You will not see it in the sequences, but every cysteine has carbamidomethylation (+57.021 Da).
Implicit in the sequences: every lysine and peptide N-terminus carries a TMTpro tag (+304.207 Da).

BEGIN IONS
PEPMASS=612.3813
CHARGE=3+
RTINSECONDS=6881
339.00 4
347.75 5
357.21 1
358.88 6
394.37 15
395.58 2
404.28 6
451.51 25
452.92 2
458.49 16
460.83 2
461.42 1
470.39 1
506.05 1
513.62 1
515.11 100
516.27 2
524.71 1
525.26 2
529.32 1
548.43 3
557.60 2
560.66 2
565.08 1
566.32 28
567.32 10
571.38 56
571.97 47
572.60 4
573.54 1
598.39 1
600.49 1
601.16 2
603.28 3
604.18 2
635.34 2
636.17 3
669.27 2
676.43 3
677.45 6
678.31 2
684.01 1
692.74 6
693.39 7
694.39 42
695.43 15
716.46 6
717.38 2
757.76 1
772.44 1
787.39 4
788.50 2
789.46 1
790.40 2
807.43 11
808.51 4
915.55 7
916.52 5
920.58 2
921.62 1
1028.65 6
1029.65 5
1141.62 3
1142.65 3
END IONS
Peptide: NALLAQLIQDK, 99%
Modified residues: only the fixed ones; Calculated monoisotopic mass: 1834.1173 Da; Error: +2.6 ppm; Bonds covered: 7 of 10; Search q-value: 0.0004; Observed mass: 1834.122 Da; Peptide ends: one end was not made by the enzyme; Order not fixed by the main ion series: N1-L3, D10-K11
Fragment matches:
y_3++	347.75
b_5++	394.37
y_4++	404.28
b_6++	458.49
y_5++	460.83
b_7++	515.11
y_2+	566.32
y_2+ iso1	567.32
b_8++	571.38
b_3+	603.28
y_3-H2O+	676.43
y_3-NH3+	677.45
y_3-NH3+ iso1	678.31
y_3+	694.39
y_3+ iso1	695.43
b_4+	716.46
b_4+ iso1	717.38
b_5+	787.39
b_5+ iso1	788.50
y_4+	807.43
y_4+ iso1	808.51
b_6+	915.55
b_6+ iso1	916.52
y_5+	920.58
y_5+ iso1	921.62
b_7+	1028.65
b_7+ iso1	1029.65
b_8+	1141.62
b_8+ iso1	1142.65

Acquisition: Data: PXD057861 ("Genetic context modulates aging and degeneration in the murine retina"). The sample was sourced from Mus musculus. Sample conditions: material: retina; mixed conditions: nine mouse strains at 4, 12 and 18 months, both sexes, plus pooled carrier channel. Protein digestion was performed with trypsin. Spectra were recorded on Orbitrap Eclipse using CID fragmentation. The fragment scans are low resolution (about ±0.5 m/z).